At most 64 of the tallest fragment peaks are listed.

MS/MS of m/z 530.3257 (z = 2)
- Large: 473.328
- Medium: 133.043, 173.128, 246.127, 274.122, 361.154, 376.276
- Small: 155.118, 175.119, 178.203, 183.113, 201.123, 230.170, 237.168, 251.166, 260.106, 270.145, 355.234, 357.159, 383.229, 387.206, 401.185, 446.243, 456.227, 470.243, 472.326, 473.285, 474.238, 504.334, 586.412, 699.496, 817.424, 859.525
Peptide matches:
1. TVC(+57.02)LIPK(+229.16) - 0.99
Modifications: carbamidomethylation on C3 and a TMT 6/10/11-plex tag on K7
Chemical formula: C45[13C]4H87N10[15N]O12S
Intensity explained: 88%
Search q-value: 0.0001
Protein's organism: Mus musculus
Measured neutral mass: 1058.637 Da
Fragment annotation:
473.328	y2
246.127	internal-C(+57.02)L-CO
361.154	b3
376.276	y1
173.128	a2
274.122	internal-C(+57.02)L
133.043	imm(C(cam))
586.412	y3
230.170	intact tag
201.123	b2
387.206	internal-C(+57.02)LI
859.525	y5
699.496	y4
183.113	b2-H2O
474.238	b4
446.243	a4
260.106	internal-VC(+57.02)
456.227	b4-H2O

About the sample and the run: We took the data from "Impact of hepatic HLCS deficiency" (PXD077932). Material from Mus musculus was analysed. The digestion used trypsin. Instrument: Orbitrap Fusion Lumos; fragmentation: HCD.